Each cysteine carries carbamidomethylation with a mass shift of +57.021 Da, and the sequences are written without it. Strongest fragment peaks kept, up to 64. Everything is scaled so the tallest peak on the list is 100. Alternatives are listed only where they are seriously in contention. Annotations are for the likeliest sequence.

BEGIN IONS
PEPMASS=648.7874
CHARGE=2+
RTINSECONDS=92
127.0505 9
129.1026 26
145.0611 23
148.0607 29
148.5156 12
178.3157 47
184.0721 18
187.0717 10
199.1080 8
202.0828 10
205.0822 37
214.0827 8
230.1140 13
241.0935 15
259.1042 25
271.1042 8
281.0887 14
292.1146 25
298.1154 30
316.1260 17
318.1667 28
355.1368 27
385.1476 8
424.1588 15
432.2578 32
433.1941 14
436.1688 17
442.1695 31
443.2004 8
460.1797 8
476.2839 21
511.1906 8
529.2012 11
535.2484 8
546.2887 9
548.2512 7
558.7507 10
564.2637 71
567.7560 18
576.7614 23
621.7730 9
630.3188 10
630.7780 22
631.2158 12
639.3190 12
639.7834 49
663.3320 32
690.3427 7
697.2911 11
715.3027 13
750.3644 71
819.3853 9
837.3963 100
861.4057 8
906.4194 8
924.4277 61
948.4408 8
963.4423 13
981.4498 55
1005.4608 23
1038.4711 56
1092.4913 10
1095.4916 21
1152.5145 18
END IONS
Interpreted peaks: {"148.0607": "y1 +E", "205.0822": "y2 +G", "292.1146": "y3 +S", "436.1688": "y5 +GS", "564.2637": "y6 +K", "663.3320": "y7 +V", "750.3644": "y8 +S", "837.3963": "y9 +S", "924.4277": "y10 +S", "981.4498": "y11 +G", "1038.4711": "y12 +G", "1095.4916": "y13 +G", "548.2512": "y13(2+)", "1152.5145": "y14 +G", "576.7614": "y14(2+)", "145.0611": "b2 +GS", "202.0828": "b3 +G", "259.1042": "b4 +G", "316.1260": "b5 +G", "460.1797": "b7 +GS", "861.4057": "b11", "1005.4608": "b13 +GS", "1092.4913": "b14 +S", "187.0717": "y2-H2O", "819.3853": "y9-H2O", "906.4194": "y10-H2O", "963.4423": "y11-H2O", "567.7560": "y14-H2O(2+)", "127.0505": "b2-H2O", "184.0721": "b3-H2O", "241.0935": "b4-H2O", "298.1154": "b5-H2O", "355.1368": "b6-H2O", "442.1695": "b7-H2O", "529.2012": "b8-H2O", "715.3027": "b10-H2O", "639.7834": "parent-H2O(2+)"}
Top candidate: GSGGGGSSSVKGSSGE
Match confidence: confident
Mods: none; Monoisotopic mass: 1295.5590 Da; Error: +1.0 ppm; Matched intensity: 72%; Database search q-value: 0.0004; From protein: Keratin, type II cytoskeletal 2 epidermal (KRT2, P35908); Protein's organism: Homo sapiens; Neutral mass: 1295.560 Da; Cleavage: one end was not made by the enzyme; Stretches of unproven order: G1-S2, G12-S13

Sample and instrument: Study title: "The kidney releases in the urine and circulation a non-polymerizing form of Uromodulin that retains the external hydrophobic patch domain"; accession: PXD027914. Derived from Homo sapiens. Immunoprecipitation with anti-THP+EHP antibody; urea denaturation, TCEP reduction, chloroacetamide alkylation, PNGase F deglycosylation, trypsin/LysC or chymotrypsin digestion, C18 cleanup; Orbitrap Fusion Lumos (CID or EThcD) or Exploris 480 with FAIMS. Recorded for this sample: method: Orbitrap Fusion Lumos, chymotrypsin digest, EThcD. Proteolytic enzyme: chymotrypsin. Precursors were fragmented using HCD.